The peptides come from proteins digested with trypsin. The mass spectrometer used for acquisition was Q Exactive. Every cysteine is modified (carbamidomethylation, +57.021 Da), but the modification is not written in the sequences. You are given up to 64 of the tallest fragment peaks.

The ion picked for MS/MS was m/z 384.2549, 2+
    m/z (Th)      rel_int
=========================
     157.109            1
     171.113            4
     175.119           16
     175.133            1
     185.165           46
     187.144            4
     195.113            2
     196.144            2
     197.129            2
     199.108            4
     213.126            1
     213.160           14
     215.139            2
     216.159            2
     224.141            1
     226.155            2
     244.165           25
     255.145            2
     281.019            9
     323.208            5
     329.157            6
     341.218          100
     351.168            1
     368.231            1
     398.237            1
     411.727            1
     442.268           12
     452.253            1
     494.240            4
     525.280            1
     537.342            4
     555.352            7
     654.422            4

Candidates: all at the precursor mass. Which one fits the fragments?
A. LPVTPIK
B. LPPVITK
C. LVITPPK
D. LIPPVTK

Final answer: C, LVITPPK.

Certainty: 0.99
Labelled peaks:
y2: 244.165
y3: 341.218
y4: 442.268
y5: 555.352
y6: 654.422
b2: 213.160
y2-H2O: 226.155
y3-H2O: 323.208
y4-NH3^2+: 213.126
y5-H2O: 537.342
a2: 185.165
int. TP-CO: 171.113
int. IT-CO: 187.144
int. PP: 195.113
int. IT-H2O: 197.129
int. TP: 199.108
int. IT: 215.139